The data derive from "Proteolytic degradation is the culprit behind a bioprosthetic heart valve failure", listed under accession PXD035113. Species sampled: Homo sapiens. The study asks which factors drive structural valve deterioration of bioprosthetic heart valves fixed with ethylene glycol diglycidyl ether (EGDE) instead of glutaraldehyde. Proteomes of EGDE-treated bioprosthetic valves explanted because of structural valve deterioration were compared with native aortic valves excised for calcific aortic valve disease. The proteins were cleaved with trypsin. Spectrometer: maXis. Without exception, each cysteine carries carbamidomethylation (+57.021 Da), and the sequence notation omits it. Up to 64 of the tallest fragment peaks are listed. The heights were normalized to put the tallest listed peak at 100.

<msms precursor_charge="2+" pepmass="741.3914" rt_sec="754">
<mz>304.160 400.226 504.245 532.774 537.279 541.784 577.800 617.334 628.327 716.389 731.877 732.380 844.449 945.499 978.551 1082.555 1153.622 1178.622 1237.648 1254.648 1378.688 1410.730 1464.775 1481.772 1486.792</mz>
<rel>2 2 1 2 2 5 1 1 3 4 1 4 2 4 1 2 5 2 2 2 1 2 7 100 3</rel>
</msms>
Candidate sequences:
1) AGVTAHTQVLAEER (confidence 99%)
Elemental formula: C62H104N20O22
Calculated mass: 1480.7634 Da
Precursor error: +3.3 ppm
Bonds covered: 9 of 13
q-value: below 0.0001
From protein: Semaphorin-3B (SEMA3B, Q13214)
Residues: 608-621
Protein's organism: Homo sapiens
Measured neutral mass: 1480.768 Da
Assigned peaks:
ion	m/z
y(2)	304.160
b(5)	400.226
y(4)	504.245
y(9)-H2O 2+	532.774
b(6)	537.279
y(9) 2+	541.784
y(5)	617.334
y(6)	716.389
parent-H2O 2+	732.380
y(7)	844.449
y(8)	945.499
b(10)	978.551
y(9)	1082.555
b(12)	1178.622
y(11)	1254.648
y(13)	1410.730
parent	1481.772